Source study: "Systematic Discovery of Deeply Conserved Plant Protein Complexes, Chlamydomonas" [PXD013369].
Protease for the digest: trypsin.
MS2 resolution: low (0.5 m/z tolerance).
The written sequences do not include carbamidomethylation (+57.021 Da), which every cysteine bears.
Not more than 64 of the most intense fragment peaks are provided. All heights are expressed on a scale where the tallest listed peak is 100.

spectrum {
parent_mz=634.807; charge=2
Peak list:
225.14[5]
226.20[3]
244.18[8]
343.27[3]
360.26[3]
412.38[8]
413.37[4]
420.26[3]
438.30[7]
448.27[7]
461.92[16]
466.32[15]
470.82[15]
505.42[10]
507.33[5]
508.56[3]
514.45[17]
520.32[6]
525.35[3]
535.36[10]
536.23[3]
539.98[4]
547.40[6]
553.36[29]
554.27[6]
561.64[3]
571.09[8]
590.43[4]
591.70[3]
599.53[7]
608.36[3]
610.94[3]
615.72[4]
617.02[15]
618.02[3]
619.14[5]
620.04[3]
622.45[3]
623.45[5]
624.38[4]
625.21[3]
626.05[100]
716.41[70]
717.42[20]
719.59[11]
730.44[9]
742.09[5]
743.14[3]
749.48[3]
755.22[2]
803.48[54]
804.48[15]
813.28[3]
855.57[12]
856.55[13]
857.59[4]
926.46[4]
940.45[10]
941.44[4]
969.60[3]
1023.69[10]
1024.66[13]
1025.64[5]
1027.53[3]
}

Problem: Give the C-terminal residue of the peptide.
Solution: Arginine, i.e. R.

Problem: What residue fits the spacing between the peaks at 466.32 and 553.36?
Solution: Taking the difference yields 87.04, in agreement with serine (S), residue mass 87.03.

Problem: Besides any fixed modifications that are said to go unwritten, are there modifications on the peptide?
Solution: No modification to report.

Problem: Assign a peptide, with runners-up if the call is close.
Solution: AGLSHSPVCAGGR 99%

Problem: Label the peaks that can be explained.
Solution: 343.27: y4-NH3 | 360.26: y4 | 438.30: a5 | 448.27: b5-H2O | 461.92: y9-H2O 2+ | 466.32: b5 | 470.82: y9 2+ | 505.42: y10-H2O 2+ | 514.45: y10 2+ | 520.32: y5 | 525.35: a6 | 535.36: b6-H2O | 536.23: b6-H2O isotope | 553.36: b6 | 554.27: b6 isotope | 571.09: y11 2+ | 622.45: a7 | 626.05: p-H2O 2+ | 716.41: y7 | 717.42: y7 isotope | 749.48: b8 | 803.48: y8 | 804.48: y8 isotope | 940.45: y9 | 941.44: y9 isotope | 1027.53: y10